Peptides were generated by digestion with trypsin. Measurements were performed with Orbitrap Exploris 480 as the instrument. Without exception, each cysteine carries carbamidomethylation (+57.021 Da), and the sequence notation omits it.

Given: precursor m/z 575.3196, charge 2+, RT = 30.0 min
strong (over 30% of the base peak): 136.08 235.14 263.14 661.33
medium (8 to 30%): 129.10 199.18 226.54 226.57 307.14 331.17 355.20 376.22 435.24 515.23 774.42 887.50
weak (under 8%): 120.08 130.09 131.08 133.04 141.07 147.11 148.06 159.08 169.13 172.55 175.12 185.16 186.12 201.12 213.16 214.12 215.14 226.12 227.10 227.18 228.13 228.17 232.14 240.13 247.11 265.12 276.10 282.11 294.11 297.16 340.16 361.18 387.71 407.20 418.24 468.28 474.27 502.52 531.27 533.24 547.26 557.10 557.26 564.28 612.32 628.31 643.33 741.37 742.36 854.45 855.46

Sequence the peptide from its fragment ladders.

The neutral mass calculated from the precursor m/z 575.3196 and charge 2+ is 1148.625 Da.

The y ladder begins at 19.018 (water plus a proton) and is read from the C-terminus:
y1 147.11: +128.09 = K
y2 307.14: +160.03 = C(+57.02)
y3 435.24: +128.10 = K
y4 564.28: +129.04 = E
y5 661.33: +97.05 = P
y6 774.42: +113.09 = L/I
y7 887.50: +113.08 = L/I
From: last y ion; to: whole peptide (MH+); difference: 262.13 = a gap that fits V + Y (order open)

Take a proton (1.007) as the start and read the b series from the N-terminus:
b2 263.14: +262.13 = a gap that fits V + Y (order open)
b3 376.22: +113.08 = L/I

From these steps alone: <gap 262.13>LLPEKCK. Mass does not tell L from I, so L stands for either.

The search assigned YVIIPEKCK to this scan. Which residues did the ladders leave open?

YV weighs 262.132, for the gap of 262.13.
The whole peptide comes to 1148.626 Da, against 1148.625 measured.

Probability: 0.99
Peak annotations: 147.11 -> y1+; 307.14 -> y2+; 435.24 -> y3+; 564.28 -> y4+; 661.33 -> y5+; 331.17 -> y5++; 774.42 -> y6+; 387.71 -> y6++; 887.50 -> y7+; 263.14 -> b2+; 376.22 -> b3+; 129.10 -> y1-H2O+; 130.09 -> y1-NH3+; 547.26 -> y4-NH3+; 643.33 -> y5-H2O+; 235.14 -> a2+; 185.16 -> int(VI-CO); 199.18 -> int(II-CO); 213.16 -> int(VI); 227.10 -> int(PE); 227.18 -> int(II); 355.20 -> int(PEK); 468.28 -> int(IPEK); 515.23 -> int(PEKC); 133.04 -> Imm-C(cam); 136.08 -> Imm-Y